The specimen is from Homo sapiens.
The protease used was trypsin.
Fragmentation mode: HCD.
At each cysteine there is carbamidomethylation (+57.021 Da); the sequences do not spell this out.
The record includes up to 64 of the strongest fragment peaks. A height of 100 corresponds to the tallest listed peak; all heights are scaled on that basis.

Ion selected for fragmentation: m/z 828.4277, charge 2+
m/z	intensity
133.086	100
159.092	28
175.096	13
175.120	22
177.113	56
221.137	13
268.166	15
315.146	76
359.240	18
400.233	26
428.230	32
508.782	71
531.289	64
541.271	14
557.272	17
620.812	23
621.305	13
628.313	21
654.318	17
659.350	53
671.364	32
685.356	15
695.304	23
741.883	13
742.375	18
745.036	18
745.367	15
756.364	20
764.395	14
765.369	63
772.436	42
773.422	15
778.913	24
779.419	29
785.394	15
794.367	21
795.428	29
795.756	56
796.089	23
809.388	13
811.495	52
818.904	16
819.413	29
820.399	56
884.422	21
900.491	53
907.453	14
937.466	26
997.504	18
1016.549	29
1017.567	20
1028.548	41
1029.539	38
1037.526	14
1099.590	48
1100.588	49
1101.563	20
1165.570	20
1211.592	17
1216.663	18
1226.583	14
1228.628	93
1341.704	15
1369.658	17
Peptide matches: {"AGWIQ[+0.9840]AQQLQGDALR": "secure, 98%"}
Formula: C72H114N22O23; Organism: Homo sapiens; Neutral mass: 1654.841 Da
Interpreted peaks: Imm-W at 159.092; y1 at 175.120; b3 at 315.146; y3 at 359.240; a4 at 400.233; b4 at 428.230; y5 at 531.289; b5 at 557.272; b6 at 628.313; y6 at 659.350; y12++ at 671.364; b7 at 756.364; y13++ at 764.395; y7 at 772.436; b8 at 884.422; y8 at 900.491; b9 at 997.504; y9 at 1028.548; y10 at 1099.590; y10 isotope at 1100.588; b11-NH3 at 1165.570; y11-NH3 at 1211.592; y11 at 1228.628; y12 at 1341.704